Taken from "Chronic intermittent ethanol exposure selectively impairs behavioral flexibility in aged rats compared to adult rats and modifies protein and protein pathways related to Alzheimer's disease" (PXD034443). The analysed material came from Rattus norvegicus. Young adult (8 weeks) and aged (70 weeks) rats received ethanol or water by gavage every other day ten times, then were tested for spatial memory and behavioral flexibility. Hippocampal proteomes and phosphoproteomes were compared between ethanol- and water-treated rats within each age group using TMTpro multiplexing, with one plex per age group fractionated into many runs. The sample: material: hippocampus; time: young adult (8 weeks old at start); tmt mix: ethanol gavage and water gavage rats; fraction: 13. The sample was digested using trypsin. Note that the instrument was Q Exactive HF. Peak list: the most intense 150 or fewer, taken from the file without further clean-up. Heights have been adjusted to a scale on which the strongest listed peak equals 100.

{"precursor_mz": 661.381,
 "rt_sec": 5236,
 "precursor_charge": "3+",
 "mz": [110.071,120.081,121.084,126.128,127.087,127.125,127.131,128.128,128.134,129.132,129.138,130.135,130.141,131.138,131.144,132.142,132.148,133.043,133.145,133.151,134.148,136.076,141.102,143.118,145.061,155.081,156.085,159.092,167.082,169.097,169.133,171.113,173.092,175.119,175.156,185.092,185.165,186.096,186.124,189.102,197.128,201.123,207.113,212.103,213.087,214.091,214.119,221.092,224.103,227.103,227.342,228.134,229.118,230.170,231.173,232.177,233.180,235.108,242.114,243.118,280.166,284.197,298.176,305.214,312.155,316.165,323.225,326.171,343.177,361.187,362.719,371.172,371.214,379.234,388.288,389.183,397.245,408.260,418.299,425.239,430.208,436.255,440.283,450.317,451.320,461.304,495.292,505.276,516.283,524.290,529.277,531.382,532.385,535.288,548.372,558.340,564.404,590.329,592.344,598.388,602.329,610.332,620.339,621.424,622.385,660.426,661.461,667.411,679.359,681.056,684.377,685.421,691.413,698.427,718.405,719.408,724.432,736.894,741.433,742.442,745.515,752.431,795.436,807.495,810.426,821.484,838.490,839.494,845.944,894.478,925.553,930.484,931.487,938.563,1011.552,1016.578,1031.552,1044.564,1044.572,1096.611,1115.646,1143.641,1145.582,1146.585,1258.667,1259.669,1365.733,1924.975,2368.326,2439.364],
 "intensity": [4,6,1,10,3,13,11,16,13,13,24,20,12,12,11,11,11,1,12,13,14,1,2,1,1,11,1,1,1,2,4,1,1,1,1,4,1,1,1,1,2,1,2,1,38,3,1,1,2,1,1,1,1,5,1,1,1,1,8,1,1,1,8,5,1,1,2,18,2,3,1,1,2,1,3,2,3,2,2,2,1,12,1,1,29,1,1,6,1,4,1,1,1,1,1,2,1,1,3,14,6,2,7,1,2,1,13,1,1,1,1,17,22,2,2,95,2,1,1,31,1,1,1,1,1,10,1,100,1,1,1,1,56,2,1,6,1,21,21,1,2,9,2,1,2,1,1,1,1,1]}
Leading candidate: [TMTpro]-MSPVPDLVPGSFK[TMTpro] (confidence 0.99)
Modified residues: a TMTpro tag on the N-terminus and a TMTpro tag on K13 | Monoisotopic mass: 1981.1204 Da | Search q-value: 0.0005 | Residues whose order the peaks leave open: S2-P3, P5-D6
Fragment matches:
- imm. F, 120.081
- imm. F M+1, 121.084
- tag reporter, 126.128
- PG-28 internal, 127.087
- tag reporter, 127.125
- tag reporter, 127.131
- tag reporter, 128.128
- tag reporter, 128.134
- tag reporter, 129.132
- tag reporter, 129.138
- tag reporter, 130.135
- tag reporter, 130.141
- tag reporter, 131.138
- tag reporter, 131.144
- tag reporter, 132.142
- tag reporter, 132.148
- tag reporter, 133.145
- tag reporter, 133.151
- tag reporter, 134.148
- GS internal, 145.061
- PG internal, 155.081
- PG internal M+1, 156.085
- SP-18 internal, 167.082
- PV-28 internal, 169.133
- SP internal, 185.092
- SP internal M+1, 186.096
- PV internal, 197.128
- DL-28 internal, 201.123
- SF-28 internal, 207.113
- PD internal, 213.087
- PD internal M+1, 214.091
- PGS-18 internal, 224.103
- DL internal, 229.118
- SF internal, 235.108
- PGS internal, 242.114
- PGS internal M+1, 243.118
- whole tag, 305.214
- VPD internal, 312.155
- PDL internal, 326.171
- y4-18^2, 362.719
- PGSF internal, 389.183
- a1, 408.260
- VPDL internal, 425.239
- b1, 436.255
- y1, 451.320
- a2, 495.292
- b2-18, 505.276
- a3, 592.344
- y2, 598.388
- b3-18, 602.329
- b3, 620.339
- y3-18, 667.411
- y3, 685.421
- a4, 691.413
- b4, 719.408
- y4-18, 724.432
- y4, 742.442
- y5-18, 821.484
- y5, 839.494
- b6, 931.487
- y6, 938.563
- a7, 1016.578
- b7, 1044.572
- a8, 1115.646
- b8, 1143.641